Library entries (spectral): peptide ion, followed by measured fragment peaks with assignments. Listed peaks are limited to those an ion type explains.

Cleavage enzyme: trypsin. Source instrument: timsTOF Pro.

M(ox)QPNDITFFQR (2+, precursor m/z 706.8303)
212.101/1 <b2-CH4SO>, 276.099/8 <b2>
373.152/1 <b3>, 440.213/4 <int. PNDI>
450.246/3 <y3>, 560.277/1 <y9-H2O^2>
597.312/10 <y4>, 602.225/2 <b5>
698.354/25 <y5>, 715.302/2 <b6>
811.442/18 <y6>, 816.344/1 <b7>
909.431/2 <y7-NH3>, 926.469/10 <y7>
963.430/2 <b8>, 1040.503/9 <y8>
1120.537/1 <y9-NH3>, 1137.564/100 <y9>
1412.654/40 <precursor>
How sure: very strong, 99%

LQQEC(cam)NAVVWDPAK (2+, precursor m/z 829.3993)
214.152/1 <a2>, 225.123/2 <b2-NH3>
242.150/7 <b2>, 257.125/2 <int. QQ>
297.190/1 <y3-H2O>, 315.202/13 <y3>
370.205/8 <b3>, 430.228/15 <y4>
499.242/8 <b4>, 616.306/27 <y5>
659.289/7 <b5>, 715.374/40 <y6>
755.323/4 <b6-H2O>, 763.851/3 <y13-H2O^2>
764.358/10 <y13-NH3^2>, 772.853/8 <y13^2>
814.439/18 <y7>, 820.401/2 <precursor-H2O^2>
827.338/8 <b7-NH3>, 844.361/11 <b7>
885.479/11 <y8>, 943.431/8 <b8>
999.521/11 <y9>, 1024.488/3 <b9-H2O>
1042.488/8 <b9>, 1142.527/1 <y10-NH3>
1159.549/15 <y10>, 1228.559/2 <b10>
1288.590/10 <y11>, 1343.604/3 <b11>
1398.634/30 <y12-H2O>, 1416.659/42 <y12>
1657.788/100 <precursor>
How sure: very strong, 99%

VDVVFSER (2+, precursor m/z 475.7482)
215.102/2 <b2>, 304.157/3 <y2>
314.168/6 <b3>, 374.160/10 <y3-NH3>
391.192/12 <y3>, 433.243/1 <int. VVFS>
520.247/3 <y4-H2O>, 521.232/9 <y4-NH3>
538.259/94 <y4>, 619.312/2 <y5-H2O>
620.300/3 <y5-NH3>, 637.325/100 <y5>
718.392/1 <y6-H2O>, 736.392/84 <y6>
833.408/3 <y7-H2O>, 834.395/5 <y7-NH3>
851.420/95 <y7>
How sure: very strong, 99%

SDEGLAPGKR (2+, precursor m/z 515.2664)
203.065/3 <b2>, 283.176/2 <int. PGK>
314.098/2 <b3-H2O>, 332.102/4 <b3>
354.209/2 <int. APGK>, 371.123/4 <b4-H2O>
389.127/19 <b4>, 440.254/5 <y4-NH3>
457.285/68 <y4>, 471.750/4 <y9^2>
474.216/22 <a5>, 502.212/8 <b5>
528.323/83 <y5>, 545.254/4 <a6>
555.233/4 <b6-H2O>, 573.255/1 <b6>
641.412/28 <y6>, 698.429/100 <y7>
809.454/26 <y8-H2O>, 827.466/50 <y8>
942.491/6 <y9>
How sure: very strong, 99%

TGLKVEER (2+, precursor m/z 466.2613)
242.185/1 <int. LK>, 304.159/12 <y2>
378.224/1 <y6-H2O^2>, 400.253/3 <b4>
415.191/2 <y3-H2O>, 433.201/22 <y3>
471.327/1 <a5>, 481.311/3 <b5-H2O>
499.321/5 <b5>, 514.256/3 <y4-H2O>
515.247/1 <y4-NH3>, 532.269/96 <y4>
610.357/2 <b6-H2O>, 628.362/7 <b6>
643.340/10 <y5-NH3>, 660.364/100 <y5>
773.447/27 <y6>, 813.444/3 <y7-NH3>
830.466/35 <y7>, 931.515/88 <precursor>
How sure: very strong, 99%